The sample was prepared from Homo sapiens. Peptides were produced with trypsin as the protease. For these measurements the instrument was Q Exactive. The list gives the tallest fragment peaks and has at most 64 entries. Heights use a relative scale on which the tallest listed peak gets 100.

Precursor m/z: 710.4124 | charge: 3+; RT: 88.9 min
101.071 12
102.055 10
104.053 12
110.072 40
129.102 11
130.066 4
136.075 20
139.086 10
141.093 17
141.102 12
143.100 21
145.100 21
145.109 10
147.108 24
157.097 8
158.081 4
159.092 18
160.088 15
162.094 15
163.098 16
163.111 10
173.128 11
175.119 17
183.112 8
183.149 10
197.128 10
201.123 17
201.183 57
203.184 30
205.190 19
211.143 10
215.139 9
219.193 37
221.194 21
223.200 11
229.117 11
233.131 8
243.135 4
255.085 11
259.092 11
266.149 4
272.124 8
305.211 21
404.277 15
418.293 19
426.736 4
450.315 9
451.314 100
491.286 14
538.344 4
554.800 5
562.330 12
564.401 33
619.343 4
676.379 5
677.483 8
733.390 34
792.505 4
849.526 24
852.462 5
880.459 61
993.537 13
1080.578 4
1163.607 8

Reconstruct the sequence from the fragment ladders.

Precursor m/z 710.4124 at 3+ works out to 2128.215 Da neutral mass.

y series | from C-terminus | start H2O + H+ (19.018):
y1 451.314: +432.296 = K(+304.21)
y2 564.401: +113.087 = L/I
y3 677.483: +113.082 = L/I
y4 792.505: +115.022 = D
y5 849.526: +57.021 = G
Mass difference, last y ion to MH+: 1279.70 = a stretch that the mass alone does not identify

b ladder as read from the N-terminus, with a proton (1.007) as the base:
b1 491.286: +490.279 = W with the terminal +304.21
b2 562.330: +71.044 = A
b3 619.343: +57.013 = G
b4 676.379: +57.036 = G
b5 733.390: +57.011 = G
b6 880.459: +147.069 = F
b7 993.537: +113.078 = L/I
b8 1080.578: +87.041 = S

Between the cleavages of b 1080.578 and y 849.526, by the precursor mass: 200.13 = a gap that could be L/I + S, or T + V

These singly charged ions give only part of the sequence: (+304.21)-WAGGGFLS{200.13}GDLLK(+304.21). L stands for leucine or isoleucine, which have the same mass.

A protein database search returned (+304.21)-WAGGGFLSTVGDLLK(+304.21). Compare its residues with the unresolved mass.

200.13 Da is TV, whose residues add up to 200.116.
Calculated mass 2128.214 Da; observed 2128.215 Da.

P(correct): 99%
Peak annotations: 159.092 = imm(W), 272.124 = int VGD, 305.211 = intact tag, 451.314 = y1, 491.286 = b1, 562.330 = b2, 564.401 = y2, 619.343 = b3, 676.379 = b4, 677.483 = y3, 733.390 = b5, 792.505 = y4, 849.526 = y5, 852.462 = a6, 880.459 = b6, 993.537 = b7, 1080.578 = b8, 1163.607 = b9-H2O